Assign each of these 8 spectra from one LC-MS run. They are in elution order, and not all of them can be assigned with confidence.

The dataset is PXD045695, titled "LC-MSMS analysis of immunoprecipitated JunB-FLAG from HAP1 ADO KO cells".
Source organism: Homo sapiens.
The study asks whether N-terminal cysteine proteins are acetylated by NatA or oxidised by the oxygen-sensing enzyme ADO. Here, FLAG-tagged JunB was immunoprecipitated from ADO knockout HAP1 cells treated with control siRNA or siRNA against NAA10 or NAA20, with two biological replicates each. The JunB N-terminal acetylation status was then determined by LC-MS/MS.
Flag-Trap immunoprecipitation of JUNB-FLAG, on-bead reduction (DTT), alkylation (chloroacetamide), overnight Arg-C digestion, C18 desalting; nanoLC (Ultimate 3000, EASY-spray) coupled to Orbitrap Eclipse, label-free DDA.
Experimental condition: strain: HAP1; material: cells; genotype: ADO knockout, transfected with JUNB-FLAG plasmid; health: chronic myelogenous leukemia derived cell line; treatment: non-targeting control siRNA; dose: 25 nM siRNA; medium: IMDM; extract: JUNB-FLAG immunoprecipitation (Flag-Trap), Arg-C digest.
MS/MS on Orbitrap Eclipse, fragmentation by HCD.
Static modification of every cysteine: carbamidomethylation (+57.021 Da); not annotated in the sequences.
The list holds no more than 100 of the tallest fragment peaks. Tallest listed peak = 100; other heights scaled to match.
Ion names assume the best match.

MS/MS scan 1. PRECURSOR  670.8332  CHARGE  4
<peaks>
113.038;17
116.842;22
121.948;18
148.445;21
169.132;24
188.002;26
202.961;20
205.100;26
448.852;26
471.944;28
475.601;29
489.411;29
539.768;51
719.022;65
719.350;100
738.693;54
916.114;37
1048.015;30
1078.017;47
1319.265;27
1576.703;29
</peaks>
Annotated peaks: none
Proposed sequence: no reliable match

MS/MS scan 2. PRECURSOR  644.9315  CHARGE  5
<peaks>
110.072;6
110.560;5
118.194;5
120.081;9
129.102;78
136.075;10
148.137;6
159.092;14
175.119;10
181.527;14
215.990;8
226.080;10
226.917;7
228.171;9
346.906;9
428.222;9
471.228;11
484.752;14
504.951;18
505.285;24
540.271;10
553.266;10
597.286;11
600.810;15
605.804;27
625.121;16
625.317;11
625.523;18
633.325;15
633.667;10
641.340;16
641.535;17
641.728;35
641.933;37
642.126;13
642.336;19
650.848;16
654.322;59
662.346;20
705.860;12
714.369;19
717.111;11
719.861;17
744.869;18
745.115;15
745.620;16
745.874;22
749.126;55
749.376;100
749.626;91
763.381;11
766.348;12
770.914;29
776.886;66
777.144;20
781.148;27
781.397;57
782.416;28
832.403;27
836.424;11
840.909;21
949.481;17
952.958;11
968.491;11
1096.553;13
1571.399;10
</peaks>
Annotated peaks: none
Proposed sequence: unidentified

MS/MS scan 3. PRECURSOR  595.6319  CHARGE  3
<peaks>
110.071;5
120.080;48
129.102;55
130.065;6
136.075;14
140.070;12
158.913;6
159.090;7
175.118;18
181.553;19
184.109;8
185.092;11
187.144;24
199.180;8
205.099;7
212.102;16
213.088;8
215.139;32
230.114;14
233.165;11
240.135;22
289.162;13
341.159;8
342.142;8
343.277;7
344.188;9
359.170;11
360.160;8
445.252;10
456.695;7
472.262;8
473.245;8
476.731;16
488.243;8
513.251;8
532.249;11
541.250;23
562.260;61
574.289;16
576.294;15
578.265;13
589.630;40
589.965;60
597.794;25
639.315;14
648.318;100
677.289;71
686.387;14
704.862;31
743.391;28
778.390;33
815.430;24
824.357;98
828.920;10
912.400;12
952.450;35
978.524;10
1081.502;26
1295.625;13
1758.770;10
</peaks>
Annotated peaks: none
Proposed sequence: unknown

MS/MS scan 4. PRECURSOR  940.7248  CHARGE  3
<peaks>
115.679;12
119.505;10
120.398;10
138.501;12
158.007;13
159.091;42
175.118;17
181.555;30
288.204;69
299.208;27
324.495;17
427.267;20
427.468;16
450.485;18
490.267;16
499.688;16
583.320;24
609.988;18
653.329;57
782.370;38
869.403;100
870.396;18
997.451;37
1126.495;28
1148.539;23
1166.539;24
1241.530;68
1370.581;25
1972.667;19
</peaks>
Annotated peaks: none
Proposed sequence: unidentified

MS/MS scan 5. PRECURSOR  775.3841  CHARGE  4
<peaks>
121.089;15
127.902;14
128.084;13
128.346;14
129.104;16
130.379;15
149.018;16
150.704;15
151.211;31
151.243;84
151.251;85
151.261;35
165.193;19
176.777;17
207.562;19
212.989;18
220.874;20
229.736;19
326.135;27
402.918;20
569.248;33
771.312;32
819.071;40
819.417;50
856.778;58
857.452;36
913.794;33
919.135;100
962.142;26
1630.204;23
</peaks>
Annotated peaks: none
Proposed sequence: none found

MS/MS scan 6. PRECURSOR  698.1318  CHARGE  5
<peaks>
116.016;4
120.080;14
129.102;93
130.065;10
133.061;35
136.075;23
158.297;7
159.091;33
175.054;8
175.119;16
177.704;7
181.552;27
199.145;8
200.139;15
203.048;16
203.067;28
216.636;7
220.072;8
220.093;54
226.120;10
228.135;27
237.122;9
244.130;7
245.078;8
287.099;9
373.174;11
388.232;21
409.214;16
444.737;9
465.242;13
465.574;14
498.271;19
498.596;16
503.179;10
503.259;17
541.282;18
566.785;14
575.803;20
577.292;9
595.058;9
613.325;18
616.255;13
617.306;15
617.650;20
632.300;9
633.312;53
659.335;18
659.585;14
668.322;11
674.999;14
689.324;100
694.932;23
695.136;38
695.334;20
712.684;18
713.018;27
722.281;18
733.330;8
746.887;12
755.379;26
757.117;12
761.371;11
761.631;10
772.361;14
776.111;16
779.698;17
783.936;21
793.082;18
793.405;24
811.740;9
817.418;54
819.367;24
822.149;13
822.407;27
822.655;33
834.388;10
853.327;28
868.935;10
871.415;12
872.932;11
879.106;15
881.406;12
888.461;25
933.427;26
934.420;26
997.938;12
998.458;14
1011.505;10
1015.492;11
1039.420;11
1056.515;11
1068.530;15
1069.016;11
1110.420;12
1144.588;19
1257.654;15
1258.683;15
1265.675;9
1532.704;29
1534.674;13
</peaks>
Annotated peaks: none
Proposed sequence: unassigned

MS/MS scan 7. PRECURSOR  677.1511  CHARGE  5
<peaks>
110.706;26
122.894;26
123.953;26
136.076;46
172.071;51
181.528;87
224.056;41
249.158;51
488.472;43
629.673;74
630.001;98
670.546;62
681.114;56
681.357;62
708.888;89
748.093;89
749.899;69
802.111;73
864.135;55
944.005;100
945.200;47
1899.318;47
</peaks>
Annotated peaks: none
Proposed sequence: unknown

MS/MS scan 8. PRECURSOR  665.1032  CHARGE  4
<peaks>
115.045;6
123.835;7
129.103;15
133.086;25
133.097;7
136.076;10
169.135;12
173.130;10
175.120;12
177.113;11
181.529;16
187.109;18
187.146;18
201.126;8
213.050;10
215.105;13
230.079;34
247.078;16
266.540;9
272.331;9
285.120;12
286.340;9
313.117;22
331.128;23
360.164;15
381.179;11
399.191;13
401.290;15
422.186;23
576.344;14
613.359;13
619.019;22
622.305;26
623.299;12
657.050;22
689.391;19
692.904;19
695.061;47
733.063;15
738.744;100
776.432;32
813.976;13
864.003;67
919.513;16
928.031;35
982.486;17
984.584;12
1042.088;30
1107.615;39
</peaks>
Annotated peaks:
- y1 +R, 175.120
- y3 +LL, 401.290
- y11(2+), 692.904
- y14(2+) +TQL, 864.003
- y15(2+) +Q, 928.031
- y15(3+), 619.019
- y16(2+) +L, 984.584
- y17(2+) +D, 1042.088
- y17(3+), 695.061
- y18(2+) +M, 1107.615
- y18(3+), 738.744
- y19(3+) +I, 776.432
- b2 +DN, 230.079
- b3 +T, 331.128
- y15-NH3(2+), 919.513
- b2-NH3, 213.050
- b3-H2O, 313.117
- int(MD), 247.078
- int(IMD), 360.164
Proposed sequence: DNTIMDLQTQLKEVLRENDLLR
Assignment confidence: 90%
PTMs: none
Formula: C112H193N33O39S
Organism: Homo sapiens